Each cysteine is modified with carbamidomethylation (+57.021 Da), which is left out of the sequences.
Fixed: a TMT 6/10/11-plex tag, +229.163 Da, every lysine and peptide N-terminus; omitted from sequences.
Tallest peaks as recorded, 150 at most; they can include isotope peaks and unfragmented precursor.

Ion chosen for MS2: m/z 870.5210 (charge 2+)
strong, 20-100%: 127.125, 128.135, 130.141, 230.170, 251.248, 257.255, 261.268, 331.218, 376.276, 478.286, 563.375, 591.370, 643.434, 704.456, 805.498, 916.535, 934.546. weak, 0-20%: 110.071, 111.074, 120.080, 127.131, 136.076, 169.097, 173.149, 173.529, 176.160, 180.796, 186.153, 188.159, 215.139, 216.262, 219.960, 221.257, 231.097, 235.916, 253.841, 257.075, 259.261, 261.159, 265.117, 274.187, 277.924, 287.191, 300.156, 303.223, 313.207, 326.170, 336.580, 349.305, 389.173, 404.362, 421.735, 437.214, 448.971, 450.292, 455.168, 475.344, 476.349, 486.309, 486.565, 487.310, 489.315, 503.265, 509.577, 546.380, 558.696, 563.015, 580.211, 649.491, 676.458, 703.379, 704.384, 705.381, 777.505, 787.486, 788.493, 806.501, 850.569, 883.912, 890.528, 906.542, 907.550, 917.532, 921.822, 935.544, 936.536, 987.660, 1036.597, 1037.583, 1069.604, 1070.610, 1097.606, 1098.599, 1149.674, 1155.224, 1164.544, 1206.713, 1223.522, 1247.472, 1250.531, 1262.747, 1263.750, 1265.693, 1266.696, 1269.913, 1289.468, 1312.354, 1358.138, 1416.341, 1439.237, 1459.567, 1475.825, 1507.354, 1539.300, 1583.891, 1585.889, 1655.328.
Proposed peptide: TFLLTEYPAVK
Chance of being right: 99%
Modified residues: only the fixed ones
Monoisotopic mass: 1739.0275 Da
Precursor error: -0.0 ppm
Order not shown by the fragments: none
Peak identities: 120.08 is Imm-F | 127.13 is reporter | 127.13 is reporter | 128.14 is reporter | 130.14 is reporter | 136.08 is Imm-Y | 169.10 is internal PA | 215.14 is internal LT | 230.17 is whole tag | 231.10 is internal TE | 261.16 is internal FL | 303.22 is a1 | 331.22 is b1 | 376.28 is y1 | 450.29 is a2 | 475.34 is y2 | 476.35 is y2+i | 478.29 is b2 | 546.38 is y3 | 563.38 is a3 | 591.37 is b3 | 643.43 is y4 | 676.46 is a4 | 704.46 is b4 | 777.51 is a5 | 787.49 is b5-H2O | 788.49 is b5-H2O+i | 805.50 is b5 | 806.50 is b5+i | 916.54 is b6-H2O | 917.53 is b6-H2O+i | 934.55 is b6 | 935.54 is b6+i | 1036.60 is y7 | 1097.61 is b7 | 1149.67 is y8 | 1262.75 is y9 | 1263.75 is y9+i | 1265.69 is b9 | 1266.70 is b9+i

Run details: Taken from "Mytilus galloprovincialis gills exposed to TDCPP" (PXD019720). The origin of the sample is Mytilus galloprovincialis. Sample conditions: run type: fraction series; material: gills; mixed conditions: control, solvent control (acetone) and TDCPP 10 µg/L at 7 and 28 days; extract: high pH reversed-phase peptide fraction; fraction: fraction 7. Protease: trypsin. Data were collected on LTQ Orbitrap Elite.